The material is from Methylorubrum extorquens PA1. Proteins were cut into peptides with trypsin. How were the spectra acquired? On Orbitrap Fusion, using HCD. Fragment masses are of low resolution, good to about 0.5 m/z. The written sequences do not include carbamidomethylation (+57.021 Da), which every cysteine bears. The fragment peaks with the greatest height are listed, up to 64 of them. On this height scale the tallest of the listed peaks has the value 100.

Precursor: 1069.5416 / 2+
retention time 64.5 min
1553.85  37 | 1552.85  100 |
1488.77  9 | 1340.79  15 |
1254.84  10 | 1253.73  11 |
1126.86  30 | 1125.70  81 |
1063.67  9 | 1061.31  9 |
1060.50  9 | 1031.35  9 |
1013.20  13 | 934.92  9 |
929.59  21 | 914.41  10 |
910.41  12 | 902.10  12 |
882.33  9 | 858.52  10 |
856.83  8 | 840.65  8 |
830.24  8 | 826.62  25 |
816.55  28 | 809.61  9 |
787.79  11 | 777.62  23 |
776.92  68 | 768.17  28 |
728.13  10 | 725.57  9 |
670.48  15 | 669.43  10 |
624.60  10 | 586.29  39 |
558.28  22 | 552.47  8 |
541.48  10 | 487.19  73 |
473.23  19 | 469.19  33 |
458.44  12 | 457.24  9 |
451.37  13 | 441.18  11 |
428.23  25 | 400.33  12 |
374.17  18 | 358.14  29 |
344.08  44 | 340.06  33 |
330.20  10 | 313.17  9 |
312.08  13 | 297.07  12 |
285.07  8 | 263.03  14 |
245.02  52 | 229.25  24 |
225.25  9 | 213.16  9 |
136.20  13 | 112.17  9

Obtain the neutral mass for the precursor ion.
Result 2137.069 Da; calc: (m/z − 1.00728) × 2.

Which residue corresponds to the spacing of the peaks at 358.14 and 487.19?
For a gap of 129.05, the match is glutamate (E), with residue mass 129.04.

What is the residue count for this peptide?
The peptide has 21 residues.

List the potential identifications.
* ELDEVPDSGAPVIFSAHGVAK [0.99]

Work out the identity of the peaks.
y4	374.17
y7	669.43
y8	816.55
y9	929.59
y11	1125.70
y13	1253.73
y14	1340.79
y16	1552.85
y16²⁺	776.92
y17²⁺	826.62
b3	358.14
b4	487.19
b5	586.29
b2-H2O	225.25
b3-H2O	340.06
b4-H2O	469.19
a3	330.20
a5	558.28
a9	914.41
prec-H2O²⁺	1060.50
y11 isotope	1126.86
y13 isotope	1254.84
y16 isotope	1553.85

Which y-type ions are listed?
y4, y7, y8, y9, y11, y13, y14, y16 and y17.

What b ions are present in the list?
b3, b4 and b5.